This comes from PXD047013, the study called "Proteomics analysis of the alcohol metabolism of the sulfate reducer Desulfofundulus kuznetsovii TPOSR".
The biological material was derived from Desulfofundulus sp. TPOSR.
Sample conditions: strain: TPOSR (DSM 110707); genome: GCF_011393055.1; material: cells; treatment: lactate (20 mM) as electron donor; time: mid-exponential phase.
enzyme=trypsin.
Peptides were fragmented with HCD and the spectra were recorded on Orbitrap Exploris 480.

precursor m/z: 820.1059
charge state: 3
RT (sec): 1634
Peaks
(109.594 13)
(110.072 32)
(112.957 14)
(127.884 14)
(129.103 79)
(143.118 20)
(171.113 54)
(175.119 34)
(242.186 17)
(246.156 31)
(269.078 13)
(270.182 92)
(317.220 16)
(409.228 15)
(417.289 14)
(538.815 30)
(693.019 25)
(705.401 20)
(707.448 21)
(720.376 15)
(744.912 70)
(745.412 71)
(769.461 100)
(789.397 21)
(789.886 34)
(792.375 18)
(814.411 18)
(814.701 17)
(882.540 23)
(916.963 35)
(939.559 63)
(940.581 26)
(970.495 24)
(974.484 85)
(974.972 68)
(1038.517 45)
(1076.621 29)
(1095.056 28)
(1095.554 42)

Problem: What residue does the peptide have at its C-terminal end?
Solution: It is arginine (R).

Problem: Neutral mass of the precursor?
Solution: 2457.296 Da, obtained as 3 × (m/z − 1.00728).

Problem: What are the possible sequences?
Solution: AVVIKDGGDDPDVTHGLPVVVEAR
How sure: very high

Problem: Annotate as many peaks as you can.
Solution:
mz,ion
110.072,immonium H
143.118,a2
171.113,b2
175.119,y1
242.186,a3
246.156,y2
270.182,b3
538.815,y10 2+
744.912,y14 2+
745.412,y14 2+ M+1
769.461,y7
882.540,y8
916.963,y18 2+
939.559,y9
970.495,b10
974.484,y19 2+
1038.517,y20 2+
1076.621,y10
1095.056,y21 2+
1095.554,y21 2+ M+1

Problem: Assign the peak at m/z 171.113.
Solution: m/z 171.113 is identified as b2, representing the first 2 residues (AV), charge 1+.

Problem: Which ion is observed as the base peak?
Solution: m/z 769.461 corresponds to y7, i.e. the last 7 residues (PVVVEAR), charge 1+.

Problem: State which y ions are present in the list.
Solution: y1, y2, y7, y8, y9, y10, y14, y18, y19, y20 and y21.